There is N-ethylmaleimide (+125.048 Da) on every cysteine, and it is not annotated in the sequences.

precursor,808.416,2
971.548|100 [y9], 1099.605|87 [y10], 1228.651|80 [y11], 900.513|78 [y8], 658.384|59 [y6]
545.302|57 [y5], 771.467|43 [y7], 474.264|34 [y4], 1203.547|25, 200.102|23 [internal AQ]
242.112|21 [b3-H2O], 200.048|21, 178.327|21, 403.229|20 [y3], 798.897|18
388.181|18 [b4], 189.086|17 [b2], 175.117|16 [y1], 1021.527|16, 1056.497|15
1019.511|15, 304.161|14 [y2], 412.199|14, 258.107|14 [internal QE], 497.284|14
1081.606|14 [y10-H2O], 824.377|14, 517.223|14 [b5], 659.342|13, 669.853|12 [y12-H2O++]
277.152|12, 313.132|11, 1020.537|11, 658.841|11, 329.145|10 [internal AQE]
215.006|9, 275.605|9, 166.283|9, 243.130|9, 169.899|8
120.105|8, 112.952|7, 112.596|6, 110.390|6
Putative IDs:
#1 TSAQEQAELLAAVER (0.99)
Elemental formula: C67H114N20O26 | Cleavages seen: 12 of 14 | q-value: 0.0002 | Precursor neutral mass: 1614.817 Da | Residues the ladder does not order: T1-S2, A3-Q4

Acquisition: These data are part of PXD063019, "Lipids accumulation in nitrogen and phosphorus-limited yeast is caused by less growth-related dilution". Organisms in this study: Yarrowia lipolytica and Rhodotorula toruloides. Protease: trypsin. Dissociation method: HCD.